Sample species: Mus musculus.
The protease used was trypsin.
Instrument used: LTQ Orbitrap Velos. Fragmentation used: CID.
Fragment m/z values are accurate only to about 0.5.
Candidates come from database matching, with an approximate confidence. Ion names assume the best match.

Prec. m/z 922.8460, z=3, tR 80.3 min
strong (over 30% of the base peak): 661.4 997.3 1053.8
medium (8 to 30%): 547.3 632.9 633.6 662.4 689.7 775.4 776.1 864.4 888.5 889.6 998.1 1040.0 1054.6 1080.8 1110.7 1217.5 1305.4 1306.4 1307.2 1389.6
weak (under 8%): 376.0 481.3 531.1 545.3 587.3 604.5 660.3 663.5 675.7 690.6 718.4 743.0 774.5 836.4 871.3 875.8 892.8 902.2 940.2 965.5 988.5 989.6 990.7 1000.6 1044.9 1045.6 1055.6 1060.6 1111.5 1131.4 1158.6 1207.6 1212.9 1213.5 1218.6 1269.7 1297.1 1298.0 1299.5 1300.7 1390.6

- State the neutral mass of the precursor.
  2765.516 Da, i.e. (m/z − 1.00728) × 3.

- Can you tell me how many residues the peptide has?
  A total of 18 residues.

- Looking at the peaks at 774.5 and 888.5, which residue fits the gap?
  The residue matching the gap of 114.0 is asparagine (N), residue mass 114.0.

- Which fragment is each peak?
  [(661.4, "y4"), (774.5, "y5"), (888.5, "y6"), (989.6, "y7"), (1217.5, "y8"), (1389.6, "y10"), (587.3, "b1"), (481.3, "b4 2+"), (1060.6, "b5"), (1207.6, "b6"), (604.5, "b6 2+"), (632.9, "b7 2+"), (689.7, "b8 2+"), (775.4, "b10 2+"), (889.6, "b11 2+"), (940.2, "b12 2+"), (997.3, "b13 2+"), (1053.8, "b14 2+"), (547.3, "y3-NH3"), (662.4, "y4 M+1"), (1218.6, "y8 M+1"), (1390.6, "y10 M+1")]

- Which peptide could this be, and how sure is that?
  [+229.1629]-K[+229.1629]YPNVFGIGDC[+125.0477]TNLPTSK[+229.1629]
Estimated probability: 99%

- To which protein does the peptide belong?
  Sulfide:quinone oxidoreductase, mitochondrial (Sqor, Q9R112), residues 327 to 344.

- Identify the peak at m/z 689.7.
  m/z 689.7 is labelled b8 2+, which refers to the first 8 residues (KYPNVFGI), charge 2+.